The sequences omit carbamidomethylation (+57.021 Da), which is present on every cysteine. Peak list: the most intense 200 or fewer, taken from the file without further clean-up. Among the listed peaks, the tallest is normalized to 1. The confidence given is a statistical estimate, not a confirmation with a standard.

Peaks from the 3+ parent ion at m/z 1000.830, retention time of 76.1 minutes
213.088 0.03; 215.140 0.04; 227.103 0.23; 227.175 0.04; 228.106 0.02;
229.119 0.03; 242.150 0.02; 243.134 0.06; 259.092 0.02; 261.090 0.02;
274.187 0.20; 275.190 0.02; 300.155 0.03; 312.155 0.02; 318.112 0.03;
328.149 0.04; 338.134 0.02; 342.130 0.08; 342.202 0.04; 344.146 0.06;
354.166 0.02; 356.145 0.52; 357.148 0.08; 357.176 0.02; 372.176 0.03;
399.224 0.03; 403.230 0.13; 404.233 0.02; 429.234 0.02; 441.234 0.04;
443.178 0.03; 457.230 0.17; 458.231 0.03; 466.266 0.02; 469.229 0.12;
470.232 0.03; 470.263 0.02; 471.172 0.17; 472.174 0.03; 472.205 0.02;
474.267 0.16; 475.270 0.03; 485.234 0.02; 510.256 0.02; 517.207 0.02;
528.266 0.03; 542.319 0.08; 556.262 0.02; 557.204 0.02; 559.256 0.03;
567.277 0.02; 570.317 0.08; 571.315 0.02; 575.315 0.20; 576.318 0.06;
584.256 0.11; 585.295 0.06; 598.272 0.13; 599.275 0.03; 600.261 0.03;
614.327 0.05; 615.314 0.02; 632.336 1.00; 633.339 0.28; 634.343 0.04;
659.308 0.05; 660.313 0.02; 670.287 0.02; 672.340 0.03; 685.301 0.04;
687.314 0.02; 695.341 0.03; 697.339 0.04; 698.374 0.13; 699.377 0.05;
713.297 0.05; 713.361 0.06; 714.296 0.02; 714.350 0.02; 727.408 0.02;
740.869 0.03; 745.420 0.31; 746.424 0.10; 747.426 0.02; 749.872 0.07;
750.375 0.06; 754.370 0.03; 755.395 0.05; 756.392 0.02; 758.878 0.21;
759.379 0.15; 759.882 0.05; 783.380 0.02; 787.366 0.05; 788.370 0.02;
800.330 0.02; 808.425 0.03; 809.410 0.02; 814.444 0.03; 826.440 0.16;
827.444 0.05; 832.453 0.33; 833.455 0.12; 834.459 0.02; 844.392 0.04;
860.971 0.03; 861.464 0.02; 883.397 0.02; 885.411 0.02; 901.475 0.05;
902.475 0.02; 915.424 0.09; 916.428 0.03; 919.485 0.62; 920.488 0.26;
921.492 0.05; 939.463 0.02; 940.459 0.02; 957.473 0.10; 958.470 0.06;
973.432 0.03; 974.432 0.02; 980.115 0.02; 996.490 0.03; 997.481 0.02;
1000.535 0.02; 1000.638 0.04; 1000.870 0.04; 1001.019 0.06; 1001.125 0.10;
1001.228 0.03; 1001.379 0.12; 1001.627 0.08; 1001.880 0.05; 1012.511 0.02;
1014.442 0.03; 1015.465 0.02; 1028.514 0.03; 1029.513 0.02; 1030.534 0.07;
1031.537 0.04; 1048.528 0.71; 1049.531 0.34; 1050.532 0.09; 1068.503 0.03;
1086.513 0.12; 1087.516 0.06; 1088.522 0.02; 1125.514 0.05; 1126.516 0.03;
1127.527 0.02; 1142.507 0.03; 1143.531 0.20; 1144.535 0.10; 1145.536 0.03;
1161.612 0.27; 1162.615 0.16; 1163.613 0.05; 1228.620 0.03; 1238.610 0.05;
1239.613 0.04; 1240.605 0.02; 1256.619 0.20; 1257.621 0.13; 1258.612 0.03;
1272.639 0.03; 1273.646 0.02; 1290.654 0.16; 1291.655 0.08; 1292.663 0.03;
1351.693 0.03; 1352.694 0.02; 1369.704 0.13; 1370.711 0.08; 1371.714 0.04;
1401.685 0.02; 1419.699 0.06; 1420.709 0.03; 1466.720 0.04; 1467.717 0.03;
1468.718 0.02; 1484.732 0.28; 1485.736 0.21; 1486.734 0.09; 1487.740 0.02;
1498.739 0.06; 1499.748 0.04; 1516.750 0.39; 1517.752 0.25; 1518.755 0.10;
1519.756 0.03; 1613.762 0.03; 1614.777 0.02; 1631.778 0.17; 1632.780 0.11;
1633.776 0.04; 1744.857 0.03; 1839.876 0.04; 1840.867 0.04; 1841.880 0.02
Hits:
- LLDDIQGAMEGLLDPEEIESSLGTAEVR [almost certain, 99%]
Modifications: none
Chemical formula: C127H210N32O49S
Monoisotopic mass: 2999.4645 Da
Matched intensity: 83%
Bond coverage: 24 of 27
Source protein: Translation initiation factor IF-2 (infB, P72689)
Position in protein: 885-912
Organism: Synechocystis sp.
Measured neutral mass: 2999.468 Da
Ion assignments:
- 213.088: int(DP)
- 215.140: int(EI-28)
- 227.103: int(PE)
- 227.175: b2
- 228.106: int(PE) isotope
- 229.119: int(LD)
- 242.150: int(IQ)
- 243.134: int(EI)
- 259.092: int(EE)
- 261.090: int(ME)
- 274.187: y2
- 275.190: y2 isotope
- 300.155: int(EGL)
- 318.112: int(MEG)
- 338.134: int(PEE-18)
- 342.130: int(DPE)
- 342.202: b3
- 344.146: int(LDD)
- 354.166: int(EEI-18)
- 356.145: int(PEE)
- 357.148: int(PEE) isotope
- 357.176: int(DIQ)
- 372.176: int(EEI)
- 399.224: int(GLLD)
- 403.230: y3
- 404.233: y3 isotope
- 429.234: a4
- 457.230: b4
- 458.231: b4 isotope
- 469.229: int(PEEI)
- 470.232: int(PEEI) isotope
- 471.172: int(DPEE)
- 472.174: int(DPEE) isotope
- 472.205: int(DDIQ)
- 474.267: y4
- 475.270: y4 isotope
- 542.319: a5
- 570.317: b5
- 571.315: b5 isotope
- 575.315: y5
- 576.318: y5 isotope
- 598.272: int(PEEIE)
- 599.275: int(PEEIE) isotope
- 614.327: y6-18
- 615.314: y6-17
- 632.336: y6
- 633.339: y6 isotope
- 634.343: y6 2nd isotope
- 685.301: int(PEEIES)
- 698.374: b6
- 699.377: b6 isotope
- 727.408: y7-18
- 745.420: y7
- 746.424: y7 isotope
- 747.426: y7 2nd isotope
- 749.872: y14-18^2
- 750.375: y14-18^2 isotope
- 755.395: b7
- 756.392: b7 isotope
- 758.878: y14^2
- 759.379: y14^2 isotope
- 759.882: y14^2 2nd isotope
- 808.425: b8-18
- 809.410: b8-17
- 814.444: y8-18
- 832.453: y8
- 833.455: y8 isotope
- 834.459: y8 2nd isotope
- 901.475: y9-18
- 902.475: y9-18 isotope
- 919.485: y9
- 920.488: y9 isotope
- 921.492: y9 2nd isotope
- 939.463: b9-18
- 940.459: b9-18 isotope
- 957.473: b9
- 958.470: b9 isotope
- 1048.528: y10
- 1049.531: y10 isotope
- 1050.532: y10 2nd isotope
- 1068.503: b10-18
- 1086.513: b10
- 1087.516: b10 isotope
- 1088.522: b10 2nd isotope
- 1143.531: b11
- 1144.535: b11 isotope
- 1145.536: b11 2nd isotope
- 1161.612: y11
- 1162.615: y11 isotope
- 1163.613: y11 2nd isotope
- 1228.620: a12
- 1238.610: b12-18
- 1239.613: b12-18 isotope
- 1256.619: b12
- 1257.621: b12 isotope
- 1272.639: y24^2
- 1290.654: y12
- 1291.655: y12 isotope
- 1292.663: y12 2nd isotope
- 1351.693: b13-18
- 1352.694: b13-18 isotope
- 1369.704: b13
- 1370.711: b13 isotope
- 1371.714: b13 2nd isotope
- 1401.685: y13-18
- 1419.699: y13
- 1420.709: y13 isotope
- 1466.720: b14-18
- 1467.717: b14-18 isotope
- 1468.718: b14-18 2nd isotope
- 1484.732: b14
- 1485.736: b14 isotope
- 1486.734: b14 2nd isotope
- 1487.740: b14 3rd isotope
- 1498.739: y14-18
- 1499.748: y14-18 isotope
- 1516.750: y14
- 1517.752: y14 isotope
- 1518.755: y14 2nd isotope
- 1519.756: y14 3rd isotope
- 1613.762: y15-18
- 1614.777: y15-18 isotope
- 1631.778: y15
- 1632.780: y15 isotope
- 1633.776: y15 2nd isotope
- 1744.857: y16
- 1839.876: b17
- 1840.867: b17 isotope
- 1841.880: b17 2nd isotope

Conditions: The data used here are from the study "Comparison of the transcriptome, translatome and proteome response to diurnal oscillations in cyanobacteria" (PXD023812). The analysed material came from Synechocystis sp. PCC 6803 substr. GT-I. The sample: strain: PCC 6803 substrain GT-I; material: cells; medium: BG-11; setting: turbidostat photobioreactor, artificial day-night light regime, 7% CO2. The protease used was trypsin. Mass spectrometer: Q Exactive HF. Fragmentation method: HCD.